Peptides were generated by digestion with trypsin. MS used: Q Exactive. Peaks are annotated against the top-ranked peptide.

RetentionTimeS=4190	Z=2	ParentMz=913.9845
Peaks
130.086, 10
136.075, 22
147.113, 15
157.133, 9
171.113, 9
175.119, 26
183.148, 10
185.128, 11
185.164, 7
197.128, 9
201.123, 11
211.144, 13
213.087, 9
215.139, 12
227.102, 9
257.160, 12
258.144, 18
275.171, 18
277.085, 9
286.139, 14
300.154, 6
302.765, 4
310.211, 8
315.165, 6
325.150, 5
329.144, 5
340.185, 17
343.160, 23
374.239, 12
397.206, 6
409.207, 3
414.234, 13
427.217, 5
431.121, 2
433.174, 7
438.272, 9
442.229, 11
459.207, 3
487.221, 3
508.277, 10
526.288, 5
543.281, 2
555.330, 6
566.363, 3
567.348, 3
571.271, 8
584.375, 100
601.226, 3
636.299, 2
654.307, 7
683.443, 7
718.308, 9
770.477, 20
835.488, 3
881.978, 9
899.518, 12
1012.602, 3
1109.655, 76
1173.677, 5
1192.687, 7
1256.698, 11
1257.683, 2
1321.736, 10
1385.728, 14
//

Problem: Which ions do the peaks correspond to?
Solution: 147.113 y1, 275.171 y2, 374.239 y3, 584.375 y5, 683.443 y6, 770.477 y7, 899.518 y8, 1012.602 y9, 1109.655 y10, 555.330 y10^2, 1256.698 y11, 1385.728 y12, 286.139 b3, 343.160 b4, 442.229 b5, 571.271 b6, 718.308 b7, 130.086 y1-17, 257.160 y2-18, 567.348 y5-17, 1192.687 y11-64, 1321.736 y12-64, 325.150 b4-18, 654.307 b7-64, 258.144 a3, 315.165 a4, 414.234 a5, 881.978 precursor-64^2, 171.113 int. LG, 183.148 int. PL-28, 197.128 int. VP, 211.144 int. PL, 277.085 int. EM(ox), 310.211 int. VPL, 340.185 int. PLE, 427.217 int. PLES, 433.174 int. GVEM(ox), 438.272 int. PLVQ, 487.221 int. EM(ox)PL, 526.288 int. PLESV

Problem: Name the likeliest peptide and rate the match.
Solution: {"GDLGVEM(ox)PLESVPLVQK": "99%"}

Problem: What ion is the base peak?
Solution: The annotation at m/z 584.375 is y5, which stands for the last 5 residues (PLVQK), charge 1+.

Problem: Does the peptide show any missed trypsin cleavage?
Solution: None present.

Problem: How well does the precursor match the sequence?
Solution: Referenced to the computed m/z of 913.9821, the error is +2.7 ppm.

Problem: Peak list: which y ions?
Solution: y1, y2, y3, y5, y6, y7, y8, y9, y10, y11 and y12.